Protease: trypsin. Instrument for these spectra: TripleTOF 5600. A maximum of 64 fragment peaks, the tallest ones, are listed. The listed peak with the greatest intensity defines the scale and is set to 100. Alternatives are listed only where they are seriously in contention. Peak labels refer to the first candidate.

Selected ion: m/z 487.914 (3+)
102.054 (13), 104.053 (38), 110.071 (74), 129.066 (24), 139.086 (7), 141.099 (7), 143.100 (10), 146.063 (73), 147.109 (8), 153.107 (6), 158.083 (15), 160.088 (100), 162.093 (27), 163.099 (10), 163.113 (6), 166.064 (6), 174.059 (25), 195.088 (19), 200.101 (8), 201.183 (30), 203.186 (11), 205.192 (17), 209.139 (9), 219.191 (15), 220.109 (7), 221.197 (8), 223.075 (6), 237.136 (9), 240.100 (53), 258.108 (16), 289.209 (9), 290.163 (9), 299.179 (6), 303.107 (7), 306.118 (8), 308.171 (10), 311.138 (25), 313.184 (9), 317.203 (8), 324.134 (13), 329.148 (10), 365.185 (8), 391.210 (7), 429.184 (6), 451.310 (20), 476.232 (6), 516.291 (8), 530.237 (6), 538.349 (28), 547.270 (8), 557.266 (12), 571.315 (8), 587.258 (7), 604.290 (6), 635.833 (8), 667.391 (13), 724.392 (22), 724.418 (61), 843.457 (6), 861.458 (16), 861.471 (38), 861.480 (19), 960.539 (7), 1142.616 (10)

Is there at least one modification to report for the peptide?
Yes. Reportable: acetylation on the N-terminus and an iTRAQ 8-plex tag on K10.

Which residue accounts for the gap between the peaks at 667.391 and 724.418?
Gap: 57.027 | Match: glycine (G) | Residue mass: 57.021

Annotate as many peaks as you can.
538.349 y2
667.391 y3
724.418 y4
861.471 y5
960.539 y6
516.291 y7^2
174.059 b1
843.457 y5-H2O
1142.616 y8-NH3
571.315 y8-H2O^2
635.833 y9-H2O^2
146.063 a1
308.171 int AVH
329.148 int EQA
102.054 E immonium
104.053 M immonium
110.071 H immonium

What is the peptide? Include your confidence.
[Acetyl]-MEQAVHGESK[iTRAQ8plex]
Reliability: 0.99
Next best: n/a

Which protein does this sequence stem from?
Sterol-4-alpha-carboxylate 3-dehydrogenase, decarboxylating (Nsdhl, Q9R1J0), residues 1 to 10.

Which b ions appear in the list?
b1.

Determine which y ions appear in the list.
y2, y3, y4, y5, y6 and y7.